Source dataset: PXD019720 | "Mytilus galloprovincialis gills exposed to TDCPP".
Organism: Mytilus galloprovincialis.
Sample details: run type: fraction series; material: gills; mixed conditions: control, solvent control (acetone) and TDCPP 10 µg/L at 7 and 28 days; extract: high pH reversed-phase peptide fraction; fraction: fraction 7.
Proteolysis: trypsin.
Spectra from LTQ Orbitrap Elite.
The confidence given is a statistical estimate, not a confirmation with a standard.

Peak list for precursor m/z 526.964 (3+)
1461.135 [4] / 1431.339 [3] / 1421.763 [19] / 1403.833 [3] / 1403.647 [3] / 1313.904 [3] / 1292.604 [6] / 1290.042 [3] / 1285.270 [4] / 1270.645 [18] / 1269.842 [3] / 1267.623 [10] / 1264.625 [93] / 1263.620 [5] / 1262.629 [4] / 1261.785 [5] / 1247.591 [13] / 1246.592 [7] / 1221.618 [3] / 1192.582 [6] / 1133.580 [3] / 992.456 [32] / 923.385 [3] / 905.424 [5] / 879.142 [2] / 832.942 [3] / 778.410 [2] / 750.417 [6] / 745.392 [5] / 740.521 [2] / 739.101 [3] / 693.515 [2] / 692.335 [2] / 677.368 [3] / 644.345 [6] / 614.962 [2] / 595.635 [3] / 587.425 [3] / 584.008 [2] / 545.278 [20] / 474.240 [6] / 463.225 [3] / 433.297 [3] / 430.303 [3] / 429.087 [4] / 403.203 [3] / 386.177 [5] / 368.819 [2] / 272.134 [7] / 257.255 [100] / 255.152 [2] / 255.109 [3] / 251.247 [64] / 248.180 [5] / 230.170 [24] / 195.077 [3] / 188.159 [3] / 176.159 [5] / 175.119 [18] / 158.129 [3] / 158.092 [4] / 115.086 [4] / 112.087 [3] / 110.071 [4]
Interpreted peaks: immonium R-NH3 at 112.087 | y1-NH3 at 158.092 | y1 at 175.119 | tag ion at 230.170 | y2-NH3 at 272.134 | y3-NH3 at 386.177 | y3 at 403.203 | y4 at 474.240 | y5 at 545.278 | b1 at 587.425 | y6 at 644.345 | y7 at 745.392 | y8 at 905.424 | y9 at 992.456
Best match: [+229.1629]-K[+229.1629]SC[+57.0215]TVAANNR - confident
Mods: a TMT 6/10/11-plex tag on the N-terminus, a TMT 6/10/11-plex tag on K1 and carbamidomethylation on C3
Explained intensity: 23%
Measured neutral mass: 1577.870 Da